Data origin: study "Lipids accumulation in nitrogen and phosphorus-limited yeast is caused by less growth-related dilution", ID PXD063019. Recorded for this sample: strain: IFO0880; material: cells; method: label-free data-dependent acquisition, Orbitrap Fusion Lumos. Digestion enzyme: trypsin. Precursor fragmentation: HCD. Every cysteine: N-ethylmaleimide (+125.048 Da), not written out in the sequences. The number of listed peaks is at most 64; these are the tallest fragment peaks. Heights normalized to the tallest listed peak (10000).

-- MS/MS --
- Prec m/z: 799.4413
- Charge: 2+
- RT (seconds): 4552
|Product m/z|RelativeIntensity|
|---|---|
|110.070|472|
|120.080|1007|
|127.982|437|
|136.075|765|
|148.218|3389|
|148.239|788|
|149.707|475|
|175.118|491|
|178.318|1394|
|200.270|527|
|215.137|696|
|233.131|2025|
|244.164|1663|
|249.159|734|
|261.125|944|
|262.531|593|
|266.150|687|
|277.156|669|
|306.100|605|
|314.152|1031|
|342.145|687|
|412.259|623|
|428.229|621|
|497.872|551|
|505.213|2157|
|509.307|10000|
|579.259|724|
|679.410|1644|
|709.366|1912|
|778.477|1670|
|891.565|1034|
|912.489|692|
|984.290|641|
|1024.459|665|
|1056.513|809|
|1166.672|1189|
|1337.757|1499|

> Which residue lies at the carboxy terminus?
Lysine (K).

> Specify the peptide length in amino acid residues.
Its length is 15 residues.

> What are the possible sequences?
M[Oxidation]LGNFQLVGIPPAPK (0.99)

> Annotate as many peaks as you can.
- 509.31: y5
- 233.13: a2
- 778.48: y8
- 244.16: y2
- 679.41: y7
- 1337.76: y13
- 1166.67: y11
- 891.57: y9
- 120.08: imm(F)
- 261.13: b2
- 579.26: b5
- 912.49: b9-64
- 266.15: int. PPA
- 412.26: y4

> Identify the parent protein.
Iron-sulfur cluster biogenesis chaperone, mitochondrial (RHTO0S_10e00210g, A0A061B5K6, Rhodotorula toruloides), residues 479 to 493 (shared; other genes: 2).

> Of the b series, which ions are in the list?
b2 and b5.

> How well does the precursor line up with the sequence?
The calculated value is m/z 799.4422, and the resulting error is -1.1 ppm.

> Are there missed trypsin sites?
Missed cleavages: none.